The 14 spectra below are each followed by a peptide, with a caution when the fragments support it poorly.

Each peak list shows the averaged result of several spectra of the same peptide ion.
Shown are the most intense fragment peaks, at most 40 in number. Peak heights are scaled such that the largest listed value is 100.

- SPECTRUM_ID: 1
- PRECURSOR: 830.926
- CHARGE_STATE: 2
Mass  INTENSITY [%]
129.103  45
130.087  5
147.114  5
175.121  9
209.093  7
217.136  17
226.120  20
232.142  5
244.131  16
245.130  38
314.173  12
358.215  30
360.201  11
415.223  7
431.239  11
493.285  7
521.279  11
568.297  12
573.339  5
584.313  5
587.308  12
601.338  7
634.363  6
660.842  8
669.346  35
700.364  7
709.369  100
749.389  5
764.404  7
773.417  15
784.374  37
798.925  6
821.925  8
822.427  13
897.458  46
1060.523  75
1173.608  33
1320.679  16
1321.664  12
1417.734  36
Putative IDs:
* DKPFLYLDTHAGAGR [confident]
Assigned peaks: y1 (175.12), y2 (232.14), y4 (360.20), y5 (431.24), y6 (568.30), y7 (669.35), y8 (784.37), y9 (897.46), y10 (1060.52), y11 (1173.61), y11^2 (587.31), y12 (1320.68), y12^2 (660.84), y13 (1417.73), y13^2 (709.37), y14^2 (773.42), b2 (244.13), b5 (601.34), b6 (764.40), y13-H2O^2 (700.36), b2-H2O (226.12), b5-NH3 (584.31), a5 (573.34), p-H2O^2 (821.93), internal PF-CO (217.14), internal PF (245.13), internal PFL (358.22), internal PFLY (521.28), internal PFLYL (634.36), internal PFLYLD (749.39), p-H2O^2 iso1 (822.43), y12 iso1 (1321.66)

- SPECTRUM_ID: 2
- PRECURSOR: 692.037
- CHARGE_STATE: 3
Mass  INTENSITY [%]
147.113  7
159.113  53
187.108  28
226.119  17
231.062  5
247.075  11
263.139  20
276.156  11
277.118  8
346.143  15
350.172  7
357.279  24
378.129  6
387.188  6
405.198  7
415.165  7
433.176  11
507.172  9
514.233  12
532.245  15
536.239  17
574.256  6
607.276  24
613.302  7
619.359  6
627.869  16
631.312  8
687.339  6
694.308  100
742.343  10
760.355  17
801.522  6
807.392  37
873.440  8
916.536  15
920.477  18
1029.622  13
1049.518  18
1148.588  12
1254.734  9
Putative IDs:
* DDFEITVPQIDTLVEIVK [fairly confident]
Assigned peaks: y1 (147.11), y8 (916.54), y9 (1029.62), y11 (1254.73), y11^2 (627.87), b2 (231.06), b3 (378.13), b4 (507.17), y11-NH3^2 (619.36)

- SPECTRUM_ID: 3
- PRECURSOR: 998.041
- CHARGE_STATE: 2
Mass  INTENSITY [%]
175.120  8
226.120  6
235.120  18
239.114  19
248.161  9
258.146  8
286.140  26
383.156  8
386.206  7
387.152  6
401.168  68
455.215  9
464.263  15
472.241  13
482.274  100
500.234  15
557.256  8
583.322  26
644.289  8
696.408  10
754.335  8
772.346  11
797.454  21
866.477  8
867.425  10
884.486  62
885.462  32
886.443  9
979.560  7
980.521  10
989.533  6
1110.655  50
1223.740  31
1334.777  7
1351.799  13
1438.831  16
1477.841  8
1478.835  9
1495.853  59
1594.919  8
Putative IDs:
* DGLDVGSQLLLSTLTPHTK [confident]
Assigned peaks: y2 (248.16), y4 (482.27), y5 (583.32), y6 (696.41), y7 (797.45), y8 (884.49), y10 (1110.66), y11 (1223.74), y12 (1351.80), y13 (1438.83), y14 (1495.85), y15 (1594.92), b3 (286.14), b4 (401.17), b5 (500.23), b6 (557.26), b7 (644.29), b8 (772.35), y4-H2O (464.26), y8-H2O (866.48), y9-H2O (979.56), y12-NH3 (1334.78), y14-H2O (1477.84), y14-NH3 (1478.84), b4-H2O (383.16), b8-H2O (754.34), b9-H2O (867.43), a3 (258.15), a5 (472.24), p-NH3^2 (989.53), internal PH (235.12), internal HT (239.11), internal GSQL (386.21)

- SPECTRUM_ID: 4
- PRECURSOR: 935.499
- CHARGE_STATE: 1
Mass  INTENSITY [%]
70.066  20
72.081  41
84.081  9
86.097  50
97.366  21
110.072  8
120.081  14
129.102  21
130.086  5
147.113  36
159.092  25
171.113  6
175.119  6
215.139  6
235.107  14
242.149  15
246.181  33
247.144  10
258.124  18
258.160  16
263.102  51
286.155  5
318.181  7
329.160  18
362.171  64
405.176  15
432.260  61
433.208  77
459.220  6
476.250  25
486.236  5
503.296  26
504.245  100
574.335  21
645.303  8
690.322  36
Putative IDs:
* DFVAAWVK [confident]
Assigned peaks: y1 (147.11), y2 (246.18), y3 (432.26), y4 (503.30), y5 (574.34), b2 (263.10), b3 (362.17), b4 (433.21), b5 (504.25), b6 (690.32), y1-H2O (129.10), b5-H2O (486.24), a2 (235.11), a5 (476.25), internal VA (171.11), internal VAA (242.15), internal FV (247.14), internal AW (258.12), internal WV-CO (258.16), internal WV (286.16), internal FVA (318.18), internal AAW (329.16), immonium V (72.08), immonium K-NH3 (84.08), immonium F (120.08), immonium W (159.09)

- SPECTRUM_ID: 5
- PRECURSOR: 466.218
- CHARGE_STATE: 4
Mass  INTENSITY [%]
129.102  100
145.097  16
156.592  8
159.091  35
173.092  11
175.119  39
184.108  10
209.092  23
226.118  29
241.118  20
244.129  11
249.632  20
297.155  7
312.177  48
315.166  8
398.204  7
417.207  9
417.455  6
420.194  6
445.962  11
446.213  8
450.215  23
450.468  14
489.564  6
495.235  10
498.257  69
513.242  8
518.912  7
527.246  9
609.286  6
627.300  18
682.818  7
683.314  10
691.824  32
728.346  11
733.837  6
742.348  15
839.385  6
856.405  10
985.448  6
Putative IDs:
* DKATGEM(+15.99)KEQTEWHR [confident]
Assigned peaks: y1 (175.12), y2 (312.18), y2^2 (156.59), y3 (498.26), y3^2 (249.63), y4 (627.30), y5 (728.35), y6 (856.41), y7 (985.45), b2 (244.13), b3 (315.17), y3-NH3^2 (241.12), y4-H2O (609.29), y6-NH3 (839.39), y6-NH3^2 (420.19), b2-H2O (226.12), b3-H2O (297.16), b4-H2O (398.20), p-CH4SO^4 (450.22), internal AT-CO (145.10), internal AT (173.09), immonium W (159.09), p-CH4SO^4 iso1 (450.47)

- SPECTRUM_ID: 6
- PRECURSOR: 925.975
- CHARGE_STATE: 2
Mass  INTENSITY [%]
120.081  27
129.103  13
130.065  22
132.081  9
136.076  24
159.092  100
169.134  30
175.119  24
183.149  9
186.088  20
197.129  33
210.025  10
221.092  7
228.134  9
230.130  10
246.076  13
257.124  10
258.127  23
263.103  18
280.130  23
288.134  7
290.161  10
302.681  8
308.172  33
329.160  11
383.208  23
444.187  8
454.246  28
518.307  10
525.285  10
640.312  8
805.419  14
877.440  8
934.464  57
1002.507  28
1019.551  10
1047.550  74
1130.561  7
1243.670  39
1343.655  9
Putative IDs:
* AVHPLTGEEIPVWAANF [fairly confident]
Assigned peaks: y2 (280.13), b3 (308.17), b5 (518.31), b8 (805.42), b9 (934.46), b10 (1047.55), b12 (1243.67), y2-NH3 (263.10), b3-H2O (290.16), a10 (1019.55), internal PV-CO (169.13), internal AN (186.09), internal PV (197.13), internal WA-CO (230.13), internal AAN (257.12), internal WA (258.13), internal WAA (329.16), internal PVW (383.21), internal PVWA (454.25), internal PVWAA (525.29), immonium F (120.08), immonium W (159.09)

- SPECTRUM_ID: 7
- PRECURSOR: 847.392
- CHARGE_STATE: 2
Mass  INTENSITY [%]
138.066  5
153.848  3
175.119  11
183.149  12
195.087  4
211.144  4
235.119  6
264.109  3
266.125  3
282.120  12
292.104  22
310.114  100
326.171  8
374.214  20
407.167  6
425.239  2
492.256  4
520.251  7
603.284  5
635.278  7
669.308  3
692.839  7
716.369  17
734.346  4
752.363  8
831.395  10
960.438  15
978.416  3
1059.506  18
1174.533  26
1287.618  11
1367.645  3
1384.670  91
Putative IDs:
* DGHPIDVEDINDQAR [confident]
Assigned peaks: y1 (175.12), y3 (374.21), y5 (603.28), y6 (716.37), y7 (831.40), y8 (960.44), y9 (1059.51), y10 (1174.53), y11 (1287.62), y12 (1384.67), y12^2 (692.84), b3 (310.11), b4 (407.17), b5 (520.25), b6 (635.28), b7 (734.35), b9 (978.42), y12-NH3 (1367.65), y13-H2O^2 (752.36), b3-H2O (292.10), a3 (282.12), a5 (492.26), internal PI-CO (183.15), internal GH (195.09), internal PI (211.14), internal HP (235.12), internal PID (326.17), internal PIDV (425.24), internal PIDVED (669.31)

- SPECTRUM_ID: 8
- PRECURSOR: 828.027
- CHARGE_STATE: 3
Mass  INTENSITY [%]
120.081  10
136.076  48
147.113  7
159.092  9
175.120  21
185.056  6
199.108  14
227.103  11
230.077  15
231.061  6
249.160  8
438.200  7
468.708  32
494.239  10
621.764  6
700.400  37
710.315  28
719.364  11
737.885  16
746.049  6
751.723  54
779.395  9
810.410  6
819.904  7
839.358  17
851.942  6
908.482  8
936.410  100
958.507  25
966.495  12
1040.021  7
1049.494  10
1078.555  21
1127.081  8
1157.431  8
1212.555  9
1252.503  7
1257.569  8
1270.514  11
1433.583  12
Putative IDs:
* DDENWLC(+57.02)HSLYLPESESMTR [fairly confident]
Assigned peaks: y1 (175.12), y4 (494.24), y6 (710.32), y7 (839.36), y8 (936.41), y8^2 (468.71), y9 (1049.49), y10 (1212.56), b2 (231.06), b9 (1157.43), b10 (1270.51), b11 (1433.58), b10-H2O (1252.50), internal PE-CO (199.11), internal PE (227.10), immonium Y (136.08), immonium W (159.09)

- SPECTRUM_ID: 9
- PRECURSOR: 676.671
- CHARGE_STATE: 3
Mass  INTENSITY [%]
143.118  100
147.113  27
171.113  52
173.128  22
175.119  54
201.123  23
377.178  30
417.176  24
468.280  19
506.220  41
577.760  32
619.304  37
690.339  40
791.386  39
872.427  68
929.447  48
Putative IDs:
* AVNPNIRDDELTAIESN(+0.98)R [fairly confident]
Assigned peaks: y1 (175.12), y3 (377.18), y4 (506.22), y5 (619.30), y6 (690.34), y7 (791.39), y15^2 (872.43), y16^2 (929.45), b2 (171.11), a2 (143.12)

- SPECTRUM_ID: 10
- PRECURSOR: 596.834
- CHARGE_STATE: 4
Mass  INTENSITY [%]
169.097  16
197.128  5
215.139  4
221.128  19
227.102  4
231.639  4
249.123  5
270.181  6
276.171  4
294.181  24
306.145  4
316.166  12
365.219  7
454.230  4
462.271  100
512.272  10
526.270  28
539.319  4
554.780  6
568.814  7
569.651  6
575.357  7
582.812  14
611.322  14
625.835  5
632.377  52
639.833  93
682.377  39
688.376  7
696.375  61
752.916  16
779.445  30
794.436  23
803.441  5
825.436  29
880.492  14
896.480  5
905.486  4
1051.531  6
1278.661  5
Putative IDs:
* AVVFDRHPEIGGLLTFGIPAFK [confident]
Assigned peaks: y2 (294.18), y3 (365.22), y4 (462.27), y4^2 (231.64), y5 (575.36), y6 (632.38), y7 (779.45), y8 (880.49), b3 (270.18), b6 (688.38), b7 (825.44), b9 (1051.53), b9^2 (526.27), b10^2 (582.81), b11^2 (611.32), b12 (1278.66), b12^2 (639.83), b13^2 (696.38), b14^2 (752.92), b15^2 (803.44), b17^2 (905.49), y2-H2O (276.17), b15-H2O^2 (794.44), b17-H2O^2 (896.48), internal PA (169.10), internal LT-H2O (197.13), internal LT (215.14), internal TF-CO (221.13), internal PE (227.10), internal TF (249.12), internal TFG (306.15), internal PAF (316.17), internal PEIGG (454.23)

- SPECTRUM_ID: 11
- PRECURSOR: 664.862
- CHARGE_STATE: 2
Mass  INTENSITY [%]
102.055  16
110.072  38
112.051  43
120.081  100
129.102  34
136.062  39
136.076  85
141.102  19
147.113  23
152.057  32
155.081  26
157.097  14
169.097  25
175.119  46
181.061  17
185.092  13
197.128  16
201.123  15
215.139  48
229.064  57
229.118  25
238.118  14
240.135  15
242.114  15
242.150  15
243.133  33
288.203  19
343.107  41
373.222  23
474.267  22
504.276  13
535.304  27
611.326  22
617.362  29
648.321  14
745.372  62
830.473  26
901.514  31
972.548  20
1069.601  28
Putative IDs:
* ATSPAANVLETVR [confident]
Assigned peaks: y1 (175.12), y4 (504.28), y5 (617.36), y7 (830.47), y8 (901.51), y9 (972.55), y10 (1069.60), y10^2 (535.30), b2-H2O (155.08), b3-H2O (242.11), internal PAA (240.14), immonium E (102.06)

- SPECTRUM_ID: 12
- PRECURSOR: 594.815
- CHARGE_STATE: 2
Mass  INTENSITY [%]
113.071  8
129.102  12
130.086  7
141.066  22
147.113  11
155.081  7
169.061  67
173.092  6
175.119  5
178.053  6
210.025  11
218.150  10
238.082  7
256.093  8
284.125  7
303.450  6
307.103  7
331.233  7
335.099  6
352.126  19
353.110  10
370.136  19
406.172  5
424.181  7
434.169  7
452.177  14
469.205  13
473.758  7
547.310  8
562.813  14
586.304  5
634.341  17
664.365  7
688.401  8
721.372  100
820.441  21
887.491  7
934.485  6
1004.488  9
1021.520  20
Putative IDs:
* ATEAQIQQATK [fairly confident]
Assigned peaks: y1 (147.11), y6 (688.40), y8 (887.49), b2 (173.09), y1-H2O (129.10), y1-NH3 (130.09), b2-H2O (155.08), b3-H2O (284.13), p-NH3^2 (586.30)

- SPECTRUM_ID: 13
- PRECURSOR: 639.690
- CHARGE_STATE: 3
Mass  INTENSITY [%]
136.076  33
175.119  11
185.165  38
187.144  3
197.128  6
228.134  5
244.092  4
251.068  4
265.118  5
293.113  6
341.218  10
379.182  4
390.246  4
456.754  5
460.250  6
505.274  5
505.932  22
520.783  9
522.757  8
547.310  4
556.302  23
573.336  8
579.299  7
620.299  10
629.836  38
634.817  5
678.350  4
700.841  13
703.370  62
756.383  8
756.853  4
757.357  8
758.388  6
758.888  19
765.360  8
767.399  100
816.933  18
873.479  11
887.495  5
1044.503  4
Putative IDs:
* AVTAHHTVLVSN(+0.98)IIGVER [tentative]
Assigned peaks: y1 (175.12), y4 (460.25), y5 (573.34), y5-NH3 (556.30), b9-H2O^2 (456.75)

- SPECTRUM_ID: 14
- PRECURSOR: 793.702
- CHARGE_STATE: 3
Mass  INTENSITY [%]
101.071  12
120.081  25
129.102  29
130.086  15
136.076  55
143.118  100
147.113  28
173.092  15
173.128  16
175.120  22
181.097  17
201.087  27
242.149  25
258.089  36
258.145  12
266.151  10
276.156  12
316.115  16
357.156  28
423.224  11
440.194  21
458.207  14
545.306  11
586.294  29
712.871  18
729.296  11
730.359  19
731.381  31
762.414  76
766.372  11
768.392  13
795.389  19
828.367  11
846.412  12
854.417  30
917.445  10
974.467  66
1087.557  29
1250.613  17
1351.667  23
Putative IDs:
* AVAEDGEPC(+57.02)VTYIGADGAGHYVK [fairly confident]
Assigned peaks: y1 (147.11), y7 (731.38), y8 (846.41), y9 (917.45), y10 (974.47), y11 (1087.56), y12 (1250.61), y13 (1351.67), y16^2 (854.42), b3 (242.15), y1-H2O (129.10), y1-NH3 (130.09), y5-NH3 (586.29), a2 (143.12), internal AE-CO (173.09), internal AE (201.09), internal PC(+57.02) (258.09), internal AED (316.12), internal PC(+57.02)V (357.16), internal PC(+57.02)VT (458.21), immonium Y (136.08)

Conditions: The sample analysed here came from Escherichia coli. The method of fragmentation was HCD.